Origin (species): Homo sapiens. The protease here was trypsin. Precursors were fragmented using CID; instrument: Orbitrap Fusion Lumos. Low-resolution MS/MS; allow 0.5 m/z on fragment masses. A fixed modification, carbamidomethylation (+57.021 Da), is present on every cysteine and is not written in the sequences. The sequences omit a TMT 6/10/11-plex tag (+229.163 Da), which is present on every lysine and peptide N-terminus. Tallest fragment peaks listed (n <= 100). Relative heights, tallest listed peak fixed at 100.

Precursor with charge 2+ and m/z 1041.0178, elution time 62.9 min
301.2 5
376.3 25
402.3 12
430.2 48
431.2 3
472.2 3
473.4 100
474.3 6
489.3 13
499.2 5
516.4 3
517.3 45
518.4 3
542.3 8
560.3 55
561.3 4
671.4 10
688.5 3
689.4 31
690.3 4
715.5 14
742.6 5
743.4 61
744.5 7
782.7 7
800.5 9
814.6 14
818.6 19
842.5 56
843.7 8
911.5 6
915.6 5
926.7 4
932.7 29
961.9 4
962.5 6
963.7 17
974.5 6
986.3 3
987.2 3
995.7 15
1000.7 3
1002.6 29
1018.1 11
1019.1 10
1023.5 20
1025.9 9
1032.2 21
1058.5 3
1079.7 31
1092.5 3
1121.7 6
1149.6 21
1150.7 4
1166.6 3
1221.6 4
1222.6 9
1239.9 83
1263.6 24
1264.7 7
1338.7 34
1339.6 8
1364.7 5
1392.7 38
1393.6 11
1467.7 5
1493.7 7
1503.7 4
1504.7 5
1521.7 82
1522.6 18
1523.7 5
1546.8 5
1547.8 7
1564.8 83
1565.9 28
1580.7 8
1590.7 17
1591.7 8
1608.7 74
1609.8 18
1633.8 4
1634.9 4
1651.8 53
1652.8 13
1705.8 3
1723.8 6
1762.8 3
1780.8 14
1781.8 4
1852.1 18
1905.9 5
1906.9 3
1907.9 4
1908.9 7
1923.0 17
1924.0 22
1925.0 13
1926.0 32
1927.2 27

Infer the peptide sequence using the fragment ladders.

Precursor neutral mass is 2080.021 Da (m/z 1041.0178, charge state 2+).

y-ion ladder, read starting at the C-terminus, from H2O plus a proton (19.018):
y1 376.3: +357.3 = K(+229.16)
y2 473.4: +97.1 = P
y3 560.3: +86.9 = S
y4 689.4: +129.1 = E
y5 818.6: +129.2 = E
y6 932.7: +114.1 = N
y7 1079.7: +147.0 = F
y9 1338.7: +259.0 = a gap consistent with C(+57.02) + V, or M + Q
y10 1467.7: +129.0 = E
y11 1564.8: +97.1 = P
y12 1651.8: +87.0 = S
y13 1780.8: +129.0 = E
End of the y ladder to MH+: 300.2 = A with the terminal +229.16

With a proton (1.007) as the starting point, the b ladder from the N-terminus reads:
b1 301.2: +300.2 = A with the terminal +229.16
b2 430.2: +129.0 = E
b3 517.3: +87.1 = S
b5 743.4: +226.1 = a gap consistent with E + P, or L/I + L/I
b6 842.5: +99.1 = V
b7 1002.6: +160.1 = C(+57.02)
b8 1149.6: +147.0 = F
b9 1263.6: +114.0 = N
b10 1392.7: +129.1 = E
b11 1521.7: +129.0 = E
b12 1608.7: +87.0 = S
b13 1705.8: +97.1 = P
From the last b ion to the whole peptide (MH+, less water): 357.2 = K(+229.16)

The peptide assignment is AESPEVCFNEESPK, for which the calculated mass is 2080.019 Da.

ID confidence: 99%
Peak assignments: 376.3 y1, 473.4 y2, 560.3 y3, 689.4 y4, 818.6 y5, 932.7 y6, 1079.7 y7, 1338.7 y9, 1467.7 y10, 1564.8 y11, 1651.8 y12, 1780.8 y13, 301.2 b1, 430.2 b2, 517.3 b3, 743.4 b5, 842.5 b6, 1002.6 b7, 1149.6 b8, 1263.6 b9, 1392.7 b10, 1521.7 b11, 1608.7 b12, 1705.8 b13, 542.3 y3-18, 671.4 y4-18, 800.5 y5-18, 915.6 y6-17, 1221.6 y8-18, 1222.6 y8-17, 1546.8 y11-18, 1547.8 y11-17, 1633.8 y12-18, 1762.8 y13-18, 499.2 b3-18, 1503.7 b11-18, 1504.7 b11-17, 1590.7 b12-18, 402.3 a2, 489.3 a3, 715.5 a5, 814.6 a6, 974.5 a7, 1364.7 a10, 1493.7 a11, 1580.7 a12, 1032.2 prec-18^2+, 431.2 b2 M+1, 474.3 y2 M+1, 518.4 b3 M+1, 561.3 y3 M+1, 690.3 y4 M+1, 744.5 b5 M+1, 843.7 b6 M+1, 1150.7 b8 M+1, 1264.7 b9 M+1, 1339.6 y9 M+1, 1393.6 b10 M+1, 1522.6 b11 M+1, 1565.9 y11 M+1, 1609.8 b12 M+1, 1652.8 y12 M+1, 1781.8 y13 M+1